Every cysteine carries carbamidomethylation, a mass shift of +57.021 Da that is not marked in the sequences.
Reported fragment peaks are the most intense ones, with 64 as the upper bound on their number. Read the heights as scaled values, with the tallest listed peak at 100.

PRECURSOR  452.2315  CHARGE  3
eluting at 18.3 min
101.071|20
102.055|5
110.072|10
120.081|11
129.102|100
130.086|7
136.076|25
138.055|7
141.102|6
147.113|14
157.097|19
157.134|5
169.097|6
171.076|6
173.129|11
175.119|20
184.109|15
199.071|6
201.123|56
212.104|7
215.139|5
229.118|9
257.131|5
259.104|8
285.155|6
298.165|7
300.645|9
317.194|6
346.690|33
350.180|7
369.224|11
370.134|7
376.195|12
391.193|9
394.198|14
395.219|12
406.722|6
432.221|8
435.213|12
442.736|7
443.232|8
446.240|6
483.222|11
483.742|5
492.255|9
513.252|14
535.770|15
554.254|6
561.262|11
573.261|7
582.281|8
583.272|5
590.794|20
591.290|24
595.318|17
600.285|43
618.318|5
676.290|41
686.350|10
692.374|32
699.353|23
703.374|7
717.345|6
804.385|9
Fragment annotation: {"175.119": "y1+ +R", "376.195": "y3+ +SN", "513.252": "y4+ +H", "257.131": "y4++", "600.285": "y5+ +S", "300.645": "y5++", "699.353": "y6+ +V", "350.180": "y6++", "406.722": "y7++ +L", "492.255": "y9++ +GN", "535.770": "y10++ +S", "157.097": "b2+ +GV", "285.155": "b3+ +Q", "590.794": "b12++", "483.742": "y9-NH3++", "591.290": "y11-NH3++", "129.102": "a2+", "259.104": "internal SGN", "101.071": "imm(Q)", "110.072": "imm(H)"}
Call: GVQSGNLVSHSNR
Confidence: confident, 99%
Protein: Large ribosomal subunit protein bL28 (rpmB, A0A3G8M5M3)
Order not shown by the fragments: G1-V2, G5-N6, S11-N12

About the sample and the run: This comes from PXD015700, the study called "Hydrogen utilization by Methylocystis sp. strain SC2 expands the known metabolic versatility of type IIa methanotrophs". The material is from Methylocystis hydrogenophila. Sample details: strain: SC2; material: cells. Proteins were cut into peptides with trypsin. Acquisition instrument: Q Exactive.